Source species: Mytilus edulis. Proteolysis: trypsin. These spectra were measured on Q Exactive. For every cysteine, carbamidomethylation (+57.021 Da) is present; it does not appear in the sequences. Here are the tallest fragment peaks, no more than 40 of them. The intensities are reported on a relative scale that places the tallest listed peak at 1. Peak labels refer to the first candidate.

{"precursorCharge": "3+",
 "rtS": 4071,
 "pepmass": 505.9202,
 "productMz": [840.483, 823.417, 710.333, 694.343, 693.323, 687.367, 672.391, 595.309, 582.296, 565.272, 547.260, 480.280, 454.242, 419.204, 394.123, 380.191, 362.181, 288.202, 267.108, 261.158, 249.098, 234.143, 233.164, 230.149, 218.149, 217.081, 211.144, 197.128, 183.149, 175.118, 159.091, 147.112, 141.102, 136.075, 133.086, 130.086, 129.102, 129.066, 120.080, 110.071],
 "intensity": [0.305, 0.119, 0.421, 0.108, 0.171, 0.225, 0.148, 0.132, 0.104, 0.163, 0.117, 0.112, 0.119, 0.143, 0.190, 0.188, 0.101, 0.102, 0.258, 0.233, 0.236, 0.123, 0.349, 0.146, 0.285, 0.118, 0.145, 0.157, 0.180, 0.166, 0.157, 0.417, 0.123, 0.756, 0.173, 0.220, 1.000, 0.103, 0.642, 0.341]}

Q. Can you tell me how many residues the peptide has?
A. Its length is 13 residues.

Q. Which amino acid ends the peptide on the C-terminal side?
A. The residue is lysine (K).

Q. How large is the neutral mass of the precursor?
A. The neutral mass is 1514.739 Da, from (m/z − 1.00728) × 3.

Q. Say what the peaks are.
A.
H immonium	110.07
y1-H2O	129.10
y1-NH3	130.09
Y immonium	136.08
y1	147.11
y2	218.15
b2-H2O	249.10
b2	267.11
b3-H2O	362.18
b3	380.19
internal-DDY	394.12
b4-H2O	419.20
y4	480.28
b5-H2O	547.26
b5	565.27
y5	595.31
b6	693.32
y6	710.33
y7	823.42

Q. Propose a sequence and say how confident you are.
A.
  EHLGQQLDDYVAK (prob. 0.99)

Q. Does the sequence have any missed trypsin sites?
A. None present.

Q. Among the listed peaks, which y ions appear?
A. y1, y2, y4, y5, y6 and y7.

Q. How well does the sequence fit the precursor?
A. Error in ppm: +1.5 (calculated m/z 505.9195).